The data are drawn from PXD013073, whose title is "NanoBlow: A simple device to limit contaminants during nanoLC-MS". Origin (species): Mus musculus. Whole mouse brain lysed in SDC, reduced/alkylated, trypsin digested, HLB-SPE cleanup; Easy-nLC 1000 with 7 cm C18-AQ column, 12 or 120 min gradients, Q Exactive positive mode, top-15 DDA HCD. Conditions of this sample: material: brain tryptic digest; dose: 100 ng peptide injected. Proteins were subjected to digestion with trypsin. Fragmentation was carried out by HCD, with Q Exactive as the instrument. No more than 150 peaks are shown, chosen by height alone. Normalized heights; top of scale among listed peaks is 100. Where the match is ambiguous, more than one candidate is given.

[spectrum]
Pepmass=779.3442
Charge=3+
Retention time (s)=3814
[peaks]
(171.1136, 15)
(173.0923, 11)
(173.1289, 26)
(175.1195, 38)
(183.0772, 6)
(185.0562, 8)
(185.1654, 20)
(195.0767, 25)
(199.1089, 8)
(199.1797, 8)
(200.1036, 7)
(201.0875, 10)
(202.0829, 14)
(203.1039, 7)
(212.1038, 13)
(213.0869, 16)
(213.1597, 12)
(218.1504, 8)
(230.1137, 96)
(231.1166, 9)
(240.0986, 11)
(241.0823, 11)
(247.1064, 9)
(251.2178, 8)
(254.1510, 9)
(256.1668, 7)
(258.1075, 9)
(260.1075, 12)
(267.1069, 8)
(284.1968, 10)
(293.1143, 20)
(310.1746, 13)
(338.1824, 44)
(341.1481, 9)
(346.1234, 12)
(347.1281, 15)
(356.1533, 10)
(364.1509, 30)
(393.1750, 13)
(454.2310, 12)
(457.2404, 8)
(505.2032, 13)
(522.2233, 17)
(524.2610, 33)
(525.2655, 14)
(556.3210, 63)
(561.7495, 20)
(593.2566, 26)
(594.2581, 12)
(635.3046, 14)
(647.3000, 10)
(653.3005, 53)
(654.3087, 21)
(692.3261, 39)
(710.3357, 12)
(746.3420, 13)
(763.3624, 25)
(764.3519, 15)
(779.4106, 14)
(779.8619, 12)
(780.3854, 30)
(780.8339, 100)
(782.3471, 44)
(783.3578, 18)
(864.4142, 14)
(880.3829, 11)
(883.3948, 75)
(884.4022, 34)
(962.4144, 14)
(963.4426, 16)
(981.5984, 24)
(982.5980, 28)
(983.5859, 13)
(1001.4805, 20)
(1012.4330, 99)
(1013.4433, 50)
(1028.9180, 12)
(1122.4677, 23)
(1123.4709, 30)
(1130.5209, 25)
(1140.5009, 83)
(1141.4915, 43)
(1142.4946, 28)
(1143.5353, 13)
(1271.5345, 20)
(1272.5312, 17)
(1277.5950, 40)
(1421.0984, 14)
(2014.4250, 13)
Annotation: y1 = 175.12 | y2 = 338.18 | y3 = 524.26 | y4 = 653.30 | y5 = 782.35 | y6 = 883.39 | y7 = 1012.43 | y8 = 1140.50 | y9 = 1271.53 | b2 = 230.11 | b3 = 393.18 | b4 = 522.22 | b5 = 593.26 | b6 = 692.33 | b7 = 763.36 | b8 = 864.41 | y8-NH3 = 1123.47 | y8-H2O²⁺ = 561.75 | b2-H2O = 212.10 | b2-NH3 = 213.09 | b7-NH3 = 746.34 | int AV = 171.11 | int AT = 173.09 | int EA-H2O = 183.08 | int EA = 201.09 | int SN = 202.08 | int QE-H2O = 240.10 | int QE = 258.11 | int MQ = 260.11 | int YE = 293.11 | int YEA = 364.15 | b2 13C = 231.12 | y3 13C = 525.27 | b5 13C = 594.26 | y4 13C = 654.31 | y6 13C = 884.40 | y7 13C = 1013.44 | y9 13C = 1272.53
Proposed peptides:
1. TQYEAVATSNMQETEEWYR	99%
Mods: none
Chemical formula: C100H146N26O37S
Calculated monoisotopic mass: 2335.0063 Da
Intensity explained: 55%
Backbone bonds with an ion: 16 of 18
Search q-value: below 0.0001
Protein match: Glial fibrillary acidic protein (Gfap, P03995)
Protein's organism: Mus musculus
Precursor neutral mass: 2335.011 Da
Stretches of unproven order: T1-Q2, S9-N10